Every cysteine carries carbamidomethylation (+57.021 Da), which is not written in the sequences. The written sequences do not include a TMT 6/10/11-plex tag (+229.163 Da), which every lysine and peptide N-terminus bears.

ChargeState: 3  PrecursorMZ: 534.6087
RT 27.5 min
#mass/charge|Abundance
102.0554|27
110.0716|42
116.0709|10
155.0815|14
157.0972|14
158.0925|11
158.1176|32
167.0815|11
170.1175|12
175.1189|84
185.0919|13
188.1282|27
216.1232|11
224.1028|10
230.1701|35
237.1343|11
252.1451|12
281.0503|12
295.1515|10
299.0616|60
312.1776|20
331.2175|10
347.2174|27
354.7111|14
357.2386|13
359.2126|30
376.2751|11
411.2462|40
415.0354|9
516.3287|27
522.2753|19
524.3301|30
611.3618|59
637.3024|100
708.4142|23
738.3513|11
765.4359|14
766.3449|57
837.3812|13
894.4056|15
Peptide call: EYDEAGPSIVHR
Probability correct: 99%
Also possible: nothing close
Modified residues: only the fixed ones
Formula: C67[13C]4H109N18[15N]O23
Calculated mass: 1600.8048 Da
Bonds covered: 11 of 11
Measured neutral mass: 1600.804 Da
Peptide ends: one end was not made by the enzyme
Residues whose order the peaks leave open: none
Ions assigned:
| m/z | ion |
|---|---|
| 102.06 | imm. E |
| 110.07 | imm. H |
| 155.08 | internal GP |
| 157.10 | internal PS-CO |
| 158.09 | y(1)-NH3 |
| 167.08 | internal PS-H2O |
| 175.12 | y(1) |
| 185.09 | internal PS |
| 230.17 | cleaved tag |
| 237.13 | internal VH |
| 295.15 | y(2)-NH3 |
| 312.18 | y(2) |
| 331.22 | a(1) |
| 354.71 | y(6) 2+ |
| 359.21 | b(1) |
| 411.25 | y(3) |
| 522.28 | b(2) |
| 524.33 | y(4) |
| 611.36 | y(5) |
| 637.30 | b(3) |
| 708.41 | y(6) |
| 738.35 | a(4) |
| 765.44 | y(7) |
| 766.34 | b(4) |
| 837.38 | b(5) |
| 894.41 | b(6) |

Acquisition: Sampled organism(s): Mus musculus. Recorded for this sample: strain: C57BL/6 background; material: tibialis anterior muscle; health: mixed: healthy and Duchenne muscular dystrophy models; multiplexed genotypes: wild type, mdx, mdx52 (3 mice each); fraction: IEF fraction 58. The sample was digested using trypsin. Acquisition details: instrument Q Exactive, fragmentation HCD.